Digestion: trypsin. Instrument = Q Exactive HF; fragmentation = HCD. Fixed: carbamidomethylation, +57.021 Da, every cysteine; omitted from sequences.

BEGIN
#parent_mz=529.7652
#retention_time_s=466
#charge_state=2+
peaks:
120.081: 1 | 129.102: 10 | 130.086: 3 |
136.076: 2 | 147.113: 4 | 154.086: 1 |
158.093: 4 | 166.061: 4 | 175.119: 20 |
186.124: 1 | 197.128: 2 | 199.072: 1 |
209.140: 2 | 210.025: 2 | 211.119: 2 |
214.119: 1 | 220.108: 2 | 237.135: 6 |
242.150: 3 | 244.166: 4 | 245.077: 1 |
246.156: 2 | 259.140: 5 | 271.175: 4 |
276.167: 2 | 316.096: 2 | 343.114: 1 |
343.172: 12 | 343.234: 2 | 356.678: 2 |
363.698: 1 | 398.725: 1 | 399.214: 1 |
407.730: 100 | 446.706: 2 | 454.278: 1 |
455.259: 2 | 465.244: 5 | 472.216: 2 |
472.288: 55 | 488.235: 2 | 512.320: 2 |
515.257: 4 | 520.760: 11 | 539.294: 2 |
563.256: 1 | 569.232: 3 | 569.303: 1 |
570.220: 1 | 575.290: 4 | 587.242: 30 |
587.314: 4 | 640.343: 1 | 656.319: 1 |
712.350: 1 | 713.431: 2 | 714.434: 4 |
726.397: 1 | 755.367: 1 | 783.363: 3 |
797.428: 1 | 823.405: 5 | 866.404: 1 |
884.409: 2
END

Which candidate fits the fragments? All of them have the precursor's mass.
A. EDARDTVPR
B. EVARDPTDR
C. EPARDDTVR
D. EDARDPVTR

D

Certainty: 0.99
Peak labels:
* 407.730 = y7 2+
* 472.288 = y4
* 587.242 = b5
* 175.119 = y1
* 343.172 = int(DAR)
* 520.760 = precursor-H2O 2+
* 259.140 = y2-NH3
* 465.244 = y8 2+
* 587.314 = y5
* 158.093 = y1-NH3
* 569.232 = b5-H2O
* 783.363 = b7
* 276.167 = y2
* 884.409 = b8
* 197.128 = int(PV)
* 472.216 = b4
* 455.259 = y4-NH3
* 755.367 = a7
* 866.404 = b8-H2O
* 245.077 = b2
* 797.428 = y7-NH3
* 398.725 = y7-H2O 2+
* 569.303 = y5-H2O
* 570.220 = b5-NH3
* 399.214 = y7-NH3 2+
* 454.278 = y4-H2O
* 363.698 = y6-NH3 2+